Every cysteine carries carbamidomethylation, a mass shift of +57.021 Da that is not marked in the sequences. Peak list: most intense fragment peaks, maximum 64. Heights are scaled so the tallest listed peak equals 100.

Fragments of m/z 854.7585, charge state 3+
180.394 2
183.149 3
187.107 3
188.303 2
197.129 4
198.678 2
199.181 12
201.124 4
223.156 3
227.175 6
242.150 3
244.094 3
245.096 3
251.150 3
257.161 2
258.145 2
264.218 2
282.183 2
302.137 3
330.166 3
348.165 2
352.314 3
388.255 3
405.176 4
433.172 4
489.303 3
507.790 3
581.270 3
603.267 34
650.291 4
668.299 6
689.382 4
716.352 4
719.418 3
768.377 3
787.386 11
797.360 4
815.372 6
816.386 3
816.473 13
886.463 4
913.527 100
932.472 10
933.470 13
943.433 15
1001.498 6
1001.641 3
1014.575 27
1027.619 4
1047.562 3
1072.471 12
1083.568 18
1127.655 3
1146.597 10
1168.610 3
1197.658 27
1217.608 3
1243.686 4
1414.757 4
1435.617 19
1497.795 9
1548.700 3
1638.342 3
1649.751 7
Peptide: HIDGSASFQETFDITPPFGQIVR (99%)
Modifications: none
Precursor error: -0.5 ppm
Explained intensity: 50%
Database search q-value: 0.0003
Source protein: Nucleoporin NUP159 (NUP159, P40477)
Protein positions: 252-274
Measured neutral mass: 2561.254 Da
Peak assignments:
| m/z | ion |
|---|---|
| 223.156 | a2 |
| 242.150 | QI internal |
| 251.150 | b2 |
| 257.161 | y2-NH3 |
| 330.166 | DIT internal |
| 348.165 | b3-H2O |
| 405.176 | FQE internal |
| 507.790 | y9++ |
| 581.270 | b6 |
| 650.291 | b7-H2O |
| 668.299 | b7 |
| 719.418 | y6 |
| 797.360 | b8-H2O |
| 815.372 | b8 |
| 816.473 | y7 |
| 913.527 | y8 |
| 943.433 | b9 |
| 1014.575 | y9 |
| 1072.471 | b10 |
| 1127.655 | y10 |
| 1435.617 | b13 |
| 1548.700 | b14 |
| 1649.751 | b15 |

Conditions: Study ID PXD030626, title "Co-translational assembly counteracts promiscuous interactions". Sampled organism(s): Saccharomyces cerevisiae. Sample details: material: affinity pull-down eluate. The digestion used trypsin. MS used: Orbitrap Fusion Lumos. Peaks come from MaxQuant's processed lists, in which most multiply charged fragments are given as 1+.